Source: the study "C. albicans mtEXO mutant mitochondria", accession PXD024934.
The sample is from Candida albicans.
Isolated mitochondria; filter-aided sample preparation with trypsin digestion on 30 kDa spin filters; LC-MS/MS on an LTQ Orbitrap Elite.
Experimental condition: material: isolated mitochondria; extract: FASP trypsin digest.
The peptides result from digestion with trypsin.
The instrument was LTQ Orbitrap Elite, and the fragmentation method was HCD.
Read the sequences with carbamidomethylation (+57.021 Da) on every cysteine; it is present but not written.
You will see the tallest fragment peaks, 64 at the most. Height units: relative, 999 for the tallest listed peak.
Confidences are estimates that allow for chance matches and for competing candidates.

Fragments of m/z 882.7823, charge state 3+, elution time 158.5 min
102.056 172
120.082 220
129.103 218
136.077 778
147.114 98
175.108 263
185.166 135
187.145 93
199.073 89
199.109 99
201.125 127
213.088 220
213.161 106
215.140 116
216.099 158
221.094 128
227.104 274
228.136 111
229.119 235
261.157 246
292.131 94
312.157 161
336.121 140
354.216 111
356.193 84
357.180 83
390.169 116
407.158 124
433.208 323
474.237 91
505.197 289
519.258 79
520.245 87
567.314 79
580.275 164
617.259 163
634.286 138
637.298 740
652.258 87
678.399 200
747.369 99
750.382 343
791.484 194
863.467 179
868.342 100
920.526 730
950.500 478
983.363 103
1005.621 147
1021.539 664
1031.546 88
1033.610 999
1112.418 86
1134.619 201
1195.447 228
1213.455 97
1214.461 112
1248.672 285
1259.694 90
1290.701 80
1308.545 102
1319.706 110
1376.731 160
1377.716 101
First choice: KGPAPLNLEIPEYDFTDDETLLVG
Certainty: 90%
Precursor error: +5.2 ppm
Share of listed intensity explained: 34%
Bond coverage: 6 of 23
Species: Candida albicans
Explained peaks: y2 at 175.108 | b4 at 354.216 | b7 at 678.399 | b8 at 791.484 | b9 at 920.526 | b10 at 1033.610 | a10 at 1005.621 | internal NLE at 357.180 | internal PEY at 390.169 | internal PEYD at 505.197 | internal PLNLE at 567.314 | immonium E at 102.056 | immonium F at 120.082 | immonium Y at 136.077